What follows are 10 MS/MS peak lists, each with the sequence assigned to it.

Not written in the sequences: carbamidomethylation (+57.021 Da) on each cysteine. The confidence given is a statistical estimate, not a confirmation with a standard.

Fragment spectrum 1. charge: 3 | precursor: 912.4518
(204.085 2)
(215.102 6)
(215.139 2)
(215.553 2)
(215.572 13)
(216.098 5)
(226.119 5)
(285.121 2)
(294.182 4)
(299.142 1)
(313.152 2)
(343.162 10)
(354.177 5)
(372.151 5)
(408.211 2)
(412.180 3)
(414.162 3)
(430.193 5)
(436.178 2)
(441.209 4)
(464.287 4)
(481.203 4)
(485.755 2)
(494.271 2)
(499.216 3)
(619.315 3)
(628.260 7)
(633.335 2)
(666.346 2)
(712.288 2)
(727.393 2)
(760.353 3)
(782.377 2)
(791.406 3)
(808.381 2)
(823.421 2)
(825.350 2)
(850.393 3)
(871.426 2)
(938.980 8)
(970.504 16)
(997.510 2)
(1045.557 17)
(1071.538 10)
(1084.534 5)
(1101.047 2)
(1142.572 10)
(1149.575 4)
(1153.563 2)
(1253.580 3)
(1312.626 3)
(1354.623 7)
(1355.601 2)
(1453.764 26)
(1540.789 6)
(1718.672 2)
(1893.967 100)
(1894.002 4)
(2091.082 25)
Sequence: DVQSSEPVPQQSPTLATPLSHQSSSK (probable)
Modified residues: none | Taxon: Danio rerio | Residues whose order the peaks leave open: D1-V2, S5-E6, P7-V8, P9-Q11, P13-L15, P18-L19, S20-Q22, S23-K26
Ion assignments: 408.211: y_4 | 760.353: y_7 | 970.504: y_9 | 485.755: y_9^2 | 1071.538: y_10 | 1142.572: y_11 | 1453.764: y_14 | 727.393: y_14^2 | 1540.789: y_15 | 1893.967: y_18 | 1045.557: y_20^2 | 1153.563: y_22^2 | 215.102: b_2 | 343.162: b_3 | 430.193: b_4 | 938.980: y_18-NH3^2 | 1101.047: y_21-H2O^2 | 412.180: b_4-H2O | 499.216: b_5-H2O | 628.260: b_6-H2O | 825.350: b_8-NH3 | 215.139: TL internal | 216.098: QS internal | 226.119: PQ internal | 294.182: PVP internal | 313.152: QSP internal | 354.177: PQQ internal | 441.209: PQQS internal

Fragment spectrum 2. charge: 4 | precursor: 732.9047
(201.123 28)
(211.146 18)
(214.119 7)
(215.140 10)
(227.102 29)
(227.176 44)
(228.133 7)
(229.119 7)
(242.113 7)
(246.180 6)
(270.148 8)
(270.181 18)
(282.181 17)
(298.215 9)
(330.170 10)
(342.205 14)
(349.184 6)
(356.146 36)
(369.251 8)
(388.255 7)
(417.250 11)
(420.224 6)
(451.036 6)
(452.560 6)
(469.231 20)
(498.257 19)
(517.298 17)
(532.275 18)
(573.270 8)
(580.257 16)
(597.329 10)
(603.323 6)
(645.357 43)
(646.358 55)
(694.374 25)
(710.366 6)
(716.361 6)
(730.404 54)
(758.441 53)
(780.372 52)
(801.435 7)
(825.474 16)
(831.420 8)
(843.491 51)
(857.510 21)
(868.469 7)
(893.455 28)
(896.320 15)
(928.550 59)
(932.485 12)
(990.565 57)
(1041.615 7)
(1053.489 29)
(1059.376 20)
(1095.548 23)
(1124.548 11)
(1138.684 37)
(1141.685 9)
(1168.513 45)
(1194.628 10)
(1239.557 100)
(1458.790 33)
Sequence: LAAFSGVPATLDITLPEELFLNIDAAVK (probable)
Modified residues: none | Taxon: Danio rerio | Residues whose order the peaks leave open: L1-V7, P8-L15, P16-L19, N22-D24, V27-K28
Ion assignments: 246.180: y_2 | 388.255: y_4 | 730.404: y_7 | 843.491: y_8 | 990.565: y_9 | 1458.790: y_13 | 646.358: b_7 | 825.474: y_8-H2O | 342.205: LDI internal | 356.146: PEE internal | 469.231: LPEE internal | 498.257: PATLD internal

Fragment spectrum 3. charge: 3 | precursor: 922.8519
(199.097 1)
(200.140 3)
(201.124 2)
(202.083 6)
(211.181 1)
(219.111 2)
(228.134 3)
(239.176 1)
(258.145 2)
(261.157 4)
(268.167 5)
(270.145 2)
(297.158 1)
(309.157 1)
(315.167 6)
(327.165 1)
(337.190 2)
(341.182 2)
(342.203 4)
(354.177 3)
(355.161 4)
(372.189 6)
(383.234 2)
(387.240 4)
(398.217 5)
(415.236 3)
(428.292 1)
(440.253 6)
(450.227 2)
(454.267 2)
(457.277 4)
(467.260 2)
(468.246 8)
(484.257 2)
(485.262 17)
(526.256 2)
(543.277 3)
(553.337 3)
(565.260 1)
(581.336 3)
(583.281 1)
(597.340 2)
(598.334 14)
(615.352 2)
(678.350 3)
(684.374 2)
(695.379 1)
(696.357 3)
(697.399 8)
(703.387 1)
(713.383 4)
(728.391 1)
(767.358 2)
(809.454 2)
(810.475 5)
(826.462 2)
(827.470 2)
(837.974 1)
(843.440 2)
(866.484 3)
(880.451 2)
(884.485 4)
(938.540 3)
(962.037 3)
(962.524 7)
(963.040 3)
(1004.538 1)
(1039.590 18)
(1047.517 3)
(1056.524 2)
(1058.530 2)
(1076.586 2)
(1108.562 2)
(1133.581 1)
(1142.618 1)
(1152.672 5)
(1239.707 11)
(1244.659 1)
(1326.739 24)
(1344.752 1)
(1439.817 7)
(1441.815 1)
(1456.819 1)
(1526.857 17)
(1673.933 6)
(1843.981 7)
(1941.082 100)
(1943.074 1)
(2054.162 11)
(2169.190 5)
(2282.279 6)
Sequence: GISNLLDIPGLFSLSSITQLVLSHNK (confident)
Modified residues: none | Taxon: Danio rerio | Residues whose order the peaks leave open: G1-S3, L5-D7, P9-L11, N25-K26
Ion assignments: 261.157: y_2 | 398.217: y_3 | 598.334: y_5 | 697.399: y_6 | 810.475: y_7 | 938.540: y_8 | 1039.590: y_9 | 1152.672: y_10 | 1239.707: y_11 | 1326.739: y_12 | 1439.817: y_13 | 1526.857: y_14 | 1673.933: y_15 | 1941.082: y_18 | 2054.162: y_19 | 258.145: b_3 | 372.189: b_4 | 713.383: b_7 | 826.462: b_8 | 2169.190: b_21 | 2282.279: b_22 | 962.037: y_18-H2O^2 | 354.177: b_4-H2O | 355.161: b_4-NH3 | 467.260: b_5-H2O | 468.246: b_5-NH3 | 581.336: b_6-NH3 | 695.379: b_7-H2O | 696.357: b_7-NH3 | 962.524: b_10-H2O | 1076.586: b_11-NH3 | 200.140: NL-CO internal | 201.124: IS internal | 202.083: SN internal | 228.134: NL internal | 268.167: IPG internal | 297.158: ISN-H2O internal | 315.167: ISN internal | 342.203: LLD internal | 415.236: PGLF internal | 615.352: PGLFSL internal

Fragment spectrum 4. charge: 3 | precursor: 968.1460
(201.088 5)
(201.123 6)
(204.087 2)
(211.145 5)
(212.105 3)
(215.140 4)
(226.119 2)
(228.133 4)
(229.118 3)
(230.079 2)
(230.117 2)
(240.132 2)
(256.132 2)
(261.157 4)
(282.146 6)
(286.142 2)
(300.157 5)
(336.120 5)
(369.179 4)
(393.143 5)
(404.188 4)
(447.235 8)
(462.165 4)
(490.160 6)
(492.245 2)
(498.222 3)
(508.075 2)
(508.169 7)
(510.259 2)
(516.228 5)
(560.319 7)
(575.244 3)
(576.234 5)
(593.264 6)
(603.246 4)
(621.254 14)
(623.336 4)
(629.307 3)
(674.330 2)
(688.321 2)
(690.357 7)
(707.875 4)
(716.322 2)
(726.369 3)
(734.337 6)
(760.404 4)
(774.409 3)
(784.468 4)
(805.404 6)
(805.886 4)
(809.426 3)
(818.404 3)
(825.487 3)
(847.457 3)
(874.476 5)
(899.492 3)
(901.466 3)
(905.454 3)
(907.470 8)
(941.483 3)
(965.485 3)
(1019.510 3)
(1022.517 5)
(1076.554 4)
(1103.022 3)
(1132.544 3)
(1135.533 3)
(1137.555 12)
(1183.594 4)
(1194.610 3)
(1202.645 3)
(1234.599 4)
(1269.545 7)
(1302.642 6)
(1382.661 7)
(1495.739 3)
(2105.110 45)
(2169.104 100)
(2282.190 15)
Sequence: DGYGDIIPPDSILHFDVLM(ox)LDIWNK (probable)
Modified residues: oxidation on M19 | Taxon: Danio rerio | Residues whose order the peaks leave open: D1-Y3, P8-D21, N24-K25
Ion assignments: 261.157: y_2 | 447.235: y_3 | 560.319: y_4 | 2169.104: y_18 | 2282.190: y_19 | 336.120: b_3 | 393.143: b_4 | 508.169: b_5 | 621.254: b_6 | 734.337: b_7 | 2105.110: y_18-CH4SO | 1076.554: y_18-NH3^2 | 490.160: b_5-H2O | 603.246: b_6-H2O | 716.322: b_7-H2O | 286.142: GDI internal | 510.259: PPDSI internal

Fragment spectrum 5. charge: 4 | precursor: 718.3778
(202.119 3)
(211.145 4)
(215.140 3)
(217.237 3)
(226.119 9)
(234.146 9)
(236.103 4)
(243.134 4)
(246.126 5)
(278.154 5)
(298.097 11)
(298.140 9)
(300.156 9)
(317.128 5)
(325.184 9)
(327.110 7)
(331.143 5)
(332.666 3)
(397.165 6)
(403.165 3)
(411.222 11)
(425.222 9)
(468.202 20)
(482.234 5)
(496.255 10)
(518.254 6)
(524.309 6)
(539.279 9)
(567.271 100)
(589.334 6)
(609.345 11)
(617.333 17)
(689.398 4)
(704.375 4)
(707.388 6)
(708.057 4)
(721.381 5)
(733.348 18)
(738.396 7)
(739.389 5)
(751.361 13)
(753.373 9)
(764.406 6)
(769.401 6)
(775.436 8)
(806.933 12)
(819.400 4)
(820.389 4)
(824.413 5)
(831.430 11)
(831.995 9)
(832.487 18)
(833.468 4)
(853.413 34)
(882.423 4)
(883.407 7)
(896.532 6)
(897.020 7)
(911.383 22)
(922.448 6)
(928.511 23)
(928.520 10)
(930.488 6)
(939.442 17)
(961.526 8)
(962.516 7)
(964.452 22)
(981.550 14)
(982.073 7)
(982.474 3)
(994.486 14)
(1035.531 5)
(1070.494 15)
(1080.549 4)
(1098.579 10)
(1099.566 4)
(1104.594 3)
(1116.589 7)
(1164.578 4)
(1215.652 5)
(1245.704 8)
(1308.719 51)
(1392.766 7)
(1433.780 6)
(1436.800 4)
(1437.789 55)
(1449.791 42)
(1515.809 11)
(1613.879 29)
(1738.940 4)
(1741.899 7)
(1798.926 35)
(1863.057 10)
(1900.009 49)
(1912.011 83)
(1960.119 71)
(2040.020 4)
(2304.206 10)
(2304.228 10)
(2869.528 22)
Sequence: HCVAVPSCPAELLKPIHEITAEAISK (confident)
Modified residues: only the fixed ones | Taxon: Danio rerio | Residues whose order the peaks leave open: H1-C2, A10-E11, P15-I16, I19-I24, S25-K26
Ion assignments: 234.146: y_2 | 832.487: y_8 | 961.526: y_9 | 1098.579: y_10 | 1308.719: y_12 | 1436.800: y_13 | 831.995: y_15^2 | 1863.057: y_17 | 1960.119: y_18 | 707.388: y_19^3 | 2304.228: y_21 | 298.097: b_2 | 397.165: b_3 | 468.202: b_4 | 567.271: b_5 | 332.666: b_6^2 | 751.361: b_7 | 911.383: b_8 | 733.348: b_7-H2O | 539.279: a_5 | 298.140: PAE internal | 331.143: CVA internal | 411.222: PAEL internal | 524.309: PAELL internal

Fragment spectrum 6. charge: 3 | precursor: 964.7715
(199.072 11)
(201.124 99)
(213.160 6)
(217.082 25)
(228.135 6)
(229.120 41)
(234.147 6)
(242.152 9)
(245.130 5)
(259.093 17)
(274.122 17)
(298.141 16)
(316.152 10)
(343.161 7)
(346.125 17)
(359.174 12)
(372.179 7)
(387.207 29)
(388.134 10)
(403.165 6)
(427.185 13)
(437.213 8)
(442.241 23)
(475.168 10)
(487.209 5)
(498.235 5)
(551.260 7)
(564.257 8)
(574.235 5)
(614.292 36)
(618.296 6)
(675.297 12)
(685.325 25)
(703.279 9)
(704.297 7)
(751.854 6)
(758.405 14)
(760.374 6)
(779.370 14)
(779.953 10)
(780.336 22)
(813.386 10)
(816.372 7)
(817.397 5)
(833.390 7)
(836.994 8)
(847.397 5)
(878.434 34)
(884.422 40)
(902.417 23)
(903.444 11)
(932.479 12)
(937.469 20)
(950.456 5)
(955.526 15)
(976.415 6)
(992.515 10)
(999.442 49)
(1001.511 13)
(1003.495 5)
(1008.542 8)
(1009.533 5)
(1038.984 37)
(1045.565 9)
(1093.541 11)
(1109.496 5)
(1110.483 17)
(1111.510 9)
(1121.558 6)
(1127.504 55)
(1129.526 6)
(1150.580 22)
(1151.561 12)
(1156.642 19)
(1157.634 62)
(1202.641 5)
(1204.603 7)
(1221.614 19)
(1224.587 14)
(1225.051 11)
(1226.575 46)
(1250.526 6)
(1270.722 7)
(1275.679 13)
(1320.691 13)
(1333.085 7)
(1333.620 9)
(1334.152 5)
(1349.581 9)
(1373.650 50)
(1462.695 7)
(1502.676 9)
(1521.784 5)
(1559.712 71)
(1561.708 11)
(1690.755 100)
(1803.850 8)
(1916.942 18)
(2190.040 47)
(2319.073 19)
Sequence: DLSEEELCLLMGEFVQDAQAGDHSAK (confident)
Modified residues: only the fixed ones | Taxon: Danio rerio | Residues whose order the peaks leave open: D1-L2, G21-D22, H23-K26
Ion assignments: 442.241: y_4 | 614.292: y_6 | 685.325: y_7 | 343.161: y_7^2 | 813.386: y_8 | 884.422: y_9 | 999.442: y_10 | 1127.504: y_11 | 564.257: y_11^2 | 1226.575: y_12 | 1373.650: y_13 | 1502.676: y_14 | 751.854: y_14^2 | 1559.712: y_15 | 1690.755: y_16 | 1803.850: y_17 | 902.417: y_17^2 | 1916.942: y_18 | 1038.984: y_19^2 | 2190.040: y_20 | 2319.073: y_21 | 229.120: b_2 | 316.152: b_3 | 574.235: b_5 | 703.279: b_6 | 816.372: b_7 | 1333.620: b_11 | 1109.496: y_11-H2O | 1110.483: y_11-NH3 | 950.456: y_18-NH3^2 | 298.141: b_3-H2O | 427.185: b_4-H2O | 201.124: a_2 | 199.072: SE-H2O internal | 217.082: SE internal | 228.135: VQ internal | 245.130: LM internal | 259.093: EE internal | 274.122: LC internal | 346.125: SEE internal | 372.179: EEL internal | 387.207: LCL internal | 388.134: EEE internal | 403.165: ELC internal | 475.168: SEEE internal

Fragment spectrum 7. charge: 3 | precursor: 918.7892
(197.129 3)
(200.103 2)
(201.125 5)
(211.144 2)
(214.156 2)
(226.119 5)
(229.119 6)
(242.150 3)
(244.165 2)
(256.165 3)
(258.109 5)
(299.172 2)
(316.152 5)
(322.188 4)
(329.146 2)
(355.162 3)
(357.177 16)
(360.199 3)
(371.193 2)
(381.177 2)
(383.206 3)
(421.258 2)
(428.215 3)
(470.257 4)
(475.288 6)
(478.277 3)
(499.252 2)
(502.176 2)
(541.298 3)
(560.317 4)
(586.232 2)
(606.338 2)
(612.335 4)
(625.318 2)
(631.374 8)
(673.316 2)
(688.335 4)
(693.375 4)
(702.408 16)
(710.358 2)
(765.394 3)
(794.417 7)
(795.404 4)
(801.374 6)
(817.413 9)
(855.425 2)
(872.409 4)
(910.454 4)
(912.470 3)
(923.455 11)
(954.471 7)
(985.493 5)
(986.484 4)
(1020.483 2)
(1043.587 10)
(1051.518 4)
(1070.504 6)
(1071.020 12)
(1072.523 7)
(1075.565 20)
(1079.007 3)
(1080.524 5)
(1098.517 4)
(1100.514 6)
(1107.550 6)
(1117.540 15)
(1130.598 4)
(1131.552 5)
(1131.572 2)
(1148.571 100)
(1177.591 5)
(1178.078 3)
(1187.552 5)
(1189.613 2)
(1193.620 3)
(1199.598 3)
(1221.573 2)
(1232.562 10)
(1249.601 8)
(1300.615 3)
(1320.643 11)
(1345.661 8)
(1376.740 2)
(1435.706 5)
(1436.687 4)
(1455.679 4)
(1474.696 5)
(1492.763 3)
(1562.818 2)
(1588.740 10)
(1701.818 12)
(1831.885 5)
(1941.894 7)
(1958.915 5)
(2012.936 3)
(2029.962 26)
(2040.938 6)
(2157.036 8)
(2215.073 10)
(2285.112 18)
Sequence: VEQIAAIAQELNELDYHDAATVNAR (probable)
Modified residues: none | Taxon: Danio rerio | Residues whose order the peaks leave open: V1-E2, Q9-E10, D18-A20, N23-R25
Ion assignments: 360.199: y_3 | 560.317: y_5 | 817.413: y_8 | 954.471: y_9 | 1117.540: y_10 | 1232.562: y_11 | 1345.661: y_12 | 673.316: y_12^2 | 1474.696: y_13 | 1588.740: y_14 | 1701.818: y_15 | 1958.915: y_17 | 2029.962: y_18 | 1107.550: y_20^2 | 2285.112: y_21 | 1199.598: y_22^2 | 229.119: b_2 | 357.177: b_3 | 470.257: b_4 | 541.298: b_5 | 612.335: b_6 | 1148.571: b_21^2 | 1100.514: y_10-NH3 | 1941.894: y_17-NH3 | 2012.936: y_18-NH3 | 1098.517: y_20-H2O^2 | 201.125: a_2 | 200.103: AQ internal | 214.156: QI-CO internal | 242.150: QI internal | 256.165: IAA internal | 258.109: EQ internal | 329.146: AQE internal | 371.193: EQI internal

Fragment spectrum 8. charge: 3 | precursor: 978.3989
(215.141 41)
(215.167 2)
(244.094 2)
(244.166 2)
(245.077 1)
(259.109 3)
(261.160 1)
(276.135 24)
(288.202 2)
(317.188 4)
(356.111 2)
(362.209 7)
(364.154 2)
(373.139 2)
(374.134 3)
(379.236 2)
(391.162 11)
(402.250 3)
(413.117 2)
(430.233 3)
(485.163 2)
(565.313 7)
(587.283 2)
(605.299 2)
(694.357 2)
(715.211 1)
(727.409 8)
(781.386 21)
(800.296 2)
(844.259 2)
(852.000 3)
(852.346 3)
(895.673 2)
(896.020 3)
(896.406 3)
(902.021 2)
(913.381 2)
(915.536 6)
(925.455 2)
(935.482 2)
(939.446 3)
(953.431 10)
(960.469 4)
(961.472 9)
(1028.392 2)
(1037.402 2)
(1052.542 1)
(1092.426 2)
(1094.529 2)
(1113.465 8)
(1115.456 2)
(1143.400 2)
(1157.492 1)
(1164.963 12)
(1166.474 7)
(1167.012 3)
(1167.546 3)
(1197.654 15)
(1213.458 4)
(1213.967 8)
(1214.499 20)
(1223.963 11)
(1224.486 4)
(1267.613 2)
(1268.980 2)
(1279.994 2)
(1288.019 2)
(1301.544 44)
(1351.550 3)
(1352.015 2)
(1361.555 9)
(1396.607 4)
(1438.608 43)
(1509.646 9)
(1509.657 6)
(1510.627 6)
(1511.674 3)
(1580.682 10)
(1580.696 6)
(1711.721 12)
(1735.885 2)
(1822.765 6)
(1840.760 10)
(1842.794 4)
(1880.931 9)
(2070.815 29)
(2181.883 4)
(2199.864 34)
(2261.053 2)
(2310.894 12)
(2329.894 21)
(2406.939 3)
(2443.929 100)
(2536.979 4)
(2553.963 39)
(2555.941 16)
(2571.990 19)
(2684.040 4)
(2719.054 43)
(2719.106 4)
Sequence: TLFQDEEDDEMAAHSTCGDSEYNLR (confident)
Modified residues: only the fixed ones | Taxon: Danio rerio | Residues whose order the peaks leave open: T1-L2, L24-R25
Ion assignments: 288.202: y_2 | 402.250: y_3 | 565.313: y_4 | 694.357: y_5 | 781.386: y_6 | 896.406: y_7 | 953.431: y_8 | 1113.465: y_9 | 1214.499: y_10 | 1301.544: y_11 | 1438.608: y_12 | 1509.646: y_13 | 1580.682: y_14 | 1711.721: y_15 | 1840.760: y_16 | 2070.815: y_18 | 2199.864: y_19 | 1164.963: y_20^2 | 2443.929: y_21 | 2571.990: y_22 | 2719.054: y_23 | 215.141: b_2 | 362.209: b_3 | 605.299: b_5 | 1822.765: y_16-H2O | 2310.894: y_20-H2O | 1213.458: y_21-H2O^2 | 1213.967: y_21-NH3^2 | 2553.963: y_22-H2O | 587.283: b_5-H2O | 244.094: QD internal | 245.077: DE internal | 261.160: LF internal | 276.135: FQ internal | 373.139: QDE internal | 391.162: FQD internal

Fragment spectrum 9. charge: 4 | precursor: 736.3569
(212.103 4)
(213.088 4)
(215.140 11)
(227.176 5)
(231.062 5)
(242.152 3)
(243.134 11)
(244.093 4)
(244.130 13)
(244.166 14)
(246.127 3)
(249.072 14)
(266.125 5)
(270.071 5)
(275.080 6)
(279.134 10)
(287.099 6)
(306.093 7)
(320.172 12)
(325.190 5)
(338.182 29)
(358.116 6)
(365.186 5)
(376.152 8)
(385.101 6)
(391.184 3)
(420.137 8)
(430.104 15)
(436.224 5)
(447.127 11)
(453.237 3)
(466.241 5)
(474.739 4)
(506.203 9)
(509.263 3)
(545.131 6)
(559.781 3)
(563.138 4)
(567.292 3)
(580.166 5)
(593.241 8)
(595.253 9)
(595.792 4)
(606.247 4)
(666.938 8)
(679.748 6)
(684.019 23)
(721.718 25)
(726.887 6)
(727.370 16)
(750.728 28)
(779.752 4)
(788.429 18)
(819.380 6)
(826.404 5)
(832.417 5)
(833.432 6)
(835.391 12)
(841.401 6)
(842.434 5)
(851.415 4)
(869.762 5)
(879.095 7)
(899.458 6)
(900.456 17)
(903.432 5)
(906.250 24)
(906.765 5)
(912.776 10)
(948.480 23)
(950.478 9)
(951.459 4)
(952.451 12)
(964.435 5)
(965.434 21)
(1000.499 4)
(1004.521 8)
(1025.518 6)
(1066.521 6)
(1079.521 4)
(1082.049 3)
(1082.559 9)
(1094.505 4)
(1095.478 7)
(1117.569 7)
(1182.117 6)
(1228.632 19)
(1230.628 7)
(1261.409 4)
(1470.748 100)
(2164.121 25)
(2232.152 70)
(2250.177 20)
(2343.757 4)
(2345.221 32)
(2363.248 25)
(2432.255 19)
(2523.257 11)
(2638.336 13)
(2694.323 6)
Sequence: SLHQTIAEHTKGDYQRALLSLCNGDD (confident)
Modified residues: only the fixed ones | Taxon: Danio rerio | Residues whose order the peaks leave open: L2-H3, I6-H9, K11-L18
Ion assignments: 249.072: y_2 | 306.093: y_3 | 420.137: y_4 | 580.166: y_5 | 826.404: y_22^3 | 952.451: y_25^3 | 338.182: b_3 | 466.241: b_4 | 567.292: b_5 | 509.263: b_9^2 | 559.781: b_10^2 | 1025.518: b_18^2 | 684.019: b_18^3 | 1082.049: b_19^2 | 721.718: b_19^3 | 2250.177: b_20 | 750.728: b_20^3 | 2363.248: b_21 | 1182.117: b_21^2 | 788.429: b_21^3 | 2523.257: b_22 | 2694.323: b_24 | 231.062: y_2-H2O | 563.138: y_5-NH3 | 320.172: b_3-H2O | 1000.499: b_9-NH3 | 1228.632: b_11-H2O | 2232.152: b_20-H2O | 2345.221: b_21-H2O | 287.099: NGD internal | 447.127: CNGD internal

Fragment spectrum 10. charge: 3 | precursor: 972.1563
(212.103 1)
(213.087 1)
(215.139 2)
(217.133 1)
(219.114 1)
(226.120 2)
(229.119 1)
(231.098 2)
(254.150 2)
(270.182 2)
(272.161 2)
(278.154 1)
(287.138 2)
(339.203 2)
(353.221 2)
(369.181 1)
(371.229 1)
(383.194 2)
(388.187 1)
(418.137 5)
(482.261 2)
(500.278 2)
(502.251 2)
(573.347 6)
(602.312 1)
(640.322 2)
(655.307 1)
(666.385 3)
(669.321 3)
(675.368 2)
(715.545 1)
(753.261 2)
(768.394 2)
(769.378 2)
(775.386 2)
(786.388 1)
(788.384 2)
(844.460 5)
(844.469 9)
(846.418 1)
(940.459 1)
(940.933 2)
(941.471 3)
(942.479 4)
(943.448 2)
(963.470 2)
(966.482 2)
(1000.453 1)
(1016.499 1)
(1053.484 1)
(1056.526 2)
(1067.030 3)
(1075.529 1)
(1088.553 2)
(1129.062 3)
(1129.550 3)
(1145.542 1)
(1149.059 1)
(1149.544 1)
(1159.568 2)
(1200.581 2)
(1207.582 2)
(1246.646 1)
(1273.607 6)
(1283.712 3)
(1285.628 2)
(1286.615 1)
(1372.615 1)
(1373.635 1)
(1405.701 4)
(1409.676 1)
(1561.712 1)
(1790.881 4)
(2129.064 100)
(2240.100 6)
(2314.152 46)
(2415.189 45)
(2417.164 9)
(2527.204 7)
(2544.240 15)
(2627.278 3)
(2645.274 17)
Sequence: VGLTETGQPQIVMVCWVGDGVDELRR (probable)
Modified residues: only the fixed ones | Taxon: Danio rerio | Residues whose order the peaks leave open: V1-L3, P9-I11, M13-V17, G18-D19, G20-D22, E23-R26
Ion assignments: 573.347: y_4 | 844.460: y_7 | 1016.499: y_9 | 846.418: y_14^2 | 1790.881: y_15 | 2129.064: y_18 | 1129.062: y_19^2 | 2314.152: y_20 | 2415.189: y_21 | 2544.240: y_22 | 2645.274: y_23 | 270.182: b_3 | 371.229: b_4 | 500.278: b_5 | 786.388: b_8 | 941.471: y_8-H2O | 942.479: y_8-NH3 | 1056.526: y_18-NH3^2 | 2240.100: y_19-NH3 | 1149.059: y_20-NH3^2 | 2527.204: y_22-NH3 | 2627.278: y_23-H2O | 353.221: b_4-H2O | 482.261: b_5-H2O | 640.322: b_7-H2O | 768.394: b_8-H2O | 769.378: b_8-NH3 | 966.482: precursor-NH3^3 | 213.087: TE-H2O internal | 215.139: LT internal | 226.120: QP internal | 231.098: TE internal | 254.150: GLT-H2O internal | 272.161: GLT internal | 339.203: PQI internal

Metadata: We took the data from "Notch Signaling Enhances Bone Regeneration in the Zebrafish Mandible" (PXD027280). Organism(s): Danio rerio. Protein digestion was performed with trypsin. Spectra from Q Exactive HF. Charge deconvolution was applied to those fragments whose charge was readable.